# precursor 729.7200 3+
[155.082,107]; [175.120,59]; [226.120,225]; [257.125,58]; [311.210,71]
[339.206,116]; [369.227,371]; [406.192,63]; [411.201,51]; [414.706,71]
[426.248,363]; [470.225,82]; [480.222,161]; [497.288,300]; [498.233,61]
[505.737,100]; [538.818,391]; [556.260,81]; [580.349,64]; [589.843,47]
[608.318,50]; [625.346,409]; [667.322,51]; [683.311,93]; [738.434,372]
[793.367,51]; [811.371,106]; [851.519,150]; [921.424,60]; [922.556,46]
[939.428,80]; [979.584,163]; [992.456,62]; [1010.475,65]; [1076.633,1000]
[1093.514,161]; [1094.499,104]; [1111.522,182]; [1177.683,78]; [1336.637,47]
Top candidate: AGSGPGAGQQQATPGALLQAGPPR
Match confidence: 99%
Modifications: none | Formula: C92H151N31O31 | Monoisotopic mass: 2186.1192 Da | Mass error: +8.7 ppm | Share of listed intensity explained: 91% | Bond coverage: 15 of 23 | Protein match: U5 small nuclear ribonucleoprotein 40 kDa protein (SNRNP40, Q96DI7) | Taxon: Homo sapiens | Observed mass: 2186.138 Da | Order not fixed by the main ion series: A1-A7, G8-Q9
Peaks accounted for:
internal GP	155.082
y1	175.120
internal PGA	226.120
internal QQ	257.125
internal PGAL	339.206
y3	369.227
internal PGAGQ	411.201
y4	426.248
b7-H2O	480.222
y5	497.288
b7	498.233
y11^2	538.818
internal PGALLQ	580.349
y6-NH3	608.318
y6	625.346
b9	683.311
y7	738.434
b10-H2O	793.367
b10	811.371
y8	851.519
b11-H2O	921.424
y9	922.556
b11	939.428
y10	979.584
b12-H2O	992.456
b12	1010.475
y11	1076.633
b13-H2O	1093.514
b13-NH3	1094.499
b13	1111.522
y12	1177.683
b16	1336.637

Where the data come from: Organism of origin: Homo sapiens. Precursors were fragmented using HCD.